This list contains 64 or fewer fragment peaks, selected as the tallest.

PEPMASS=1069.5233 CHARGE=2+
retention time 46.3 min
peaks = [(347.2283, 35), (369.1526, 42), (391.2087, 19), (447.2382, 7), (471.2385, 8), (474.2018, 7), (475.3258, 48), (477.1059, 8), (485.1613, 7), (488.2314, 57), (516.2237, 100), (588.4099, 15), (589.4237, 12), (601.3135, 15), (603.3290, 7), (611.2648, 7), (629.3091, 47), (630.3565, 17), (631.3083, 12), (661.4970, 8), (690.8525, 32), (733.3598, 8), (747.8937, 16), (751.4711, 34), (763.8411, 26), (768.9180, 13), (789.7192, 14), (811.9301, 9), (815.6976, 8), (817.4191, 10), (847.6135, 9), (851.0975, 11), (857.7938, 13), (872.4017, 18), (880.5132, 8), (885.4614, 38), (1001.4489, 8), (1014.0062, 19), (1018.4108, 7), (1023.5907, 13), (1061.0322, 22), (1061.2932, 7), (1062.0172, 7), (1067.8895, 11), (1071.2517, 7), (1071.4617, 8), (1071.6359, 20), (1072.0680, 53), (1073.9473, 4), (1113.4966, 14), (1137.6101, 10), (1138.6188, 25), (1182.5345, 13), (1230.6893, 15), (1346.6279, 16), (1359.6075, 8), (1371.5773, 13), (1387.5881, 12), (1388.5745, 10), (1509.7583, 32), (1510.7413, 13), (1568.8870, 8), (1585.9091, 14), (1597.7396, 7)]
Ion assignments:
y3 +TVK	347.23
y4 +K	475.33
y5 +I	588.41
y6 +Y	751.47
y7 +E	880.51
y9 +EQ	1137.61
y11++ +NE	690.85
y12 +E	1509.76
y13++ +I	811.93
y14++ +F	885.46
y16++ +AW	1014.01
b3 +(-17.03)-QAW	369.15
b4 +F	516.22
b5 +I	629.31
b7 +EN	872.40
b8 +E	1001.45
b11 +EQE	1387.59
a4	488.23
a5	601.31
precursor-NH3++	1061.03
internal WFI	447.24
Best hit: (-17.03)-QAWFIENEEQEYIKTVK (99%)
Mods: cyclisation to pyroglutamate on the N-terminus | Precursor error: -2.2 ppm | Explained intensity: 53% | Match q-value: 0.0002 | Neutral mass: 2137.032 Da

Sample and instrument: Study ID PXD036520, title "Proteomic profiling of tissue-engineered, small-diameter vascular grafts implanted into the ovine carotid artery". The sample was sourced from Ovis aries. The peptides result from digestion with trypsin. Acquisition instrument: timsTOF Pro.